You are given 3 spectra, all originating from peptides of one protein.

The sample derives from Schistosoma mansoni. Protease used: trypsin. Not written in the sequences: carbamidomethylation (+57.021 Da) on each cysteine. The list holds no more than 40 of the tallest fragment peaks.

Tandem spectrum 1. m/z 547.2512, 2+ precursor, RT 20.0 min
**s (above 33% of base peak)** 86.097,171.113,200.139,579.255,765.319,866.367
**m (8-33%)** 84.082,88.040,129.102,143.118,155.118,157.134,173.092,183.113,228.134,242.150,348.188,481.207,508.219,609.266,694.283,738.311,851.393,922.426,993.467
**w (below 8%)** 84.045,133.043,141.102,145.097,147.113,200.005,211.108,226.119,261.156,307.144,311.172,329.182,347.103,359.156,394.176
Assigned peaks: y1 147.113; y2 261.156; y3 348.188; y4 508.219; y5 579.255; y6 694.283; y7 765.319; y8 866.367; b2 228.134; b3 329.182; y1-H2O 129.102; b2-NH3 211.108; b3-H2O 311.172; a2 200.139; internal-TA-CO 145.097; internal-TA 173.092; internal-DAC 347.103; internal-TADA 359.156; imm(K-NH3) 84.082; imm(L/I) 86.097; imm(D) 88.040; imm(C(cam)) 133.043
Rank 1: NLTADACSNK [secure, 99%]
Probable co-eluting peptide: VAAIEQSSCK, charge 2, m/z 546.77; its peaks: b2 171.113; b3 242.150; y2 307.144; y3 394.176; y4 481.207; y5 609.266; y6 738.311; y7 851.393; y8 922.426; y9 993.467

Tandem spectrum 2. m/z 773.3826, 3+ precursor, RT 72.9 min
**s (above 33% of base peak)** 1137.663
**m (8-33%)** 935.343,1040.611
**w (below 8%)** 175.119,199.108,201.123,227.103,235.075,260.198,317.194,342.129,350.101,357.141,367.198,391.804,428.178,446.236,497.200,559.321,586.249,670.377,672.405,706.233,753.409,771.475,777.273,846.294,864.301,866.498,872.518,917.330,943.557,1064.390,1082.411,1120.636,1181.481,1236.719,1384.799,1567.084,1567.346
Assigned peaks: y1 175.119; y3 317.194; y4 446.236; y5 559.321; y6 672.405; y7 771.475; y8 872.518; y9 943.557; y10 1040.611; y11 1137.663; y12 1236.719; b2 235.075; b3 350.101; b7 706.233; b8 777.273; b9 864.301; b10 935.343; b11 1082.411; b12 1181.481; y11-NH3 1120.636; b9-H2O 846.294; b10-H2O 917.330; b11-H2O 1064.390; internal-TV 201.123; internal-DPSG 357.141; internal-PPAT 367.198; internal-PSGDA 428.178
Rank 1: M(ox)SDPSGDASAFVPPATVLLEAAR [secure, 99%]

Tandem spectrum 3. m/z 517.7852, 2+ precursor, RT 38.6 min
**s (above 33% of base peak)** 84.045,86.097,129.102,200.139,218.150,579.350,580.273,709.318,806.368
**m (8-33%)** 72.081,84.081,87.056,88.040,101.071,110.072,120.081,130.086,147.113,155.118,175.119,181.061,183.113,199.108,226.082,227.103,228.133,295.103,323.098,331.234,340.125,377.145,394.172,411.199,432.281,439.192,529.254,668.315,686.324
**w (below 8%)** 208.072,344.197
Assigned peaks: y1 147.113; y2 218.150; y3 331.234; y4 432.281; y5 579.350; y1-H2O 129.102; y1-NH3 130.086; y2-H2O 200.139; b2-NH3 226.082; b3-NH3 340.125; b4-NH3 439.192; b6-H2O 686.324; a1 101.071; imm(V) 72.081; imm(Q-NH3) 84.045; imm(K-NH3) 84.081; imm(L/I) 86.097; imm(N) 87.056; imm(F) 120.081
Rank 1: QNNVFTIAK [secure, 99%]

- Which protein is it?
  AP complex subunit beta (A0A3Q0KED0).

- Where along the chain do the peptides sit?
  MSDPSGDASAFVPPATVLLEAAR (742-764), NLTADACSNK (903-912), QNNVFTIAK (915-923).

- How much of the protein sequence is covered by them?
  Coverage: 42 of 982 residues, 4%.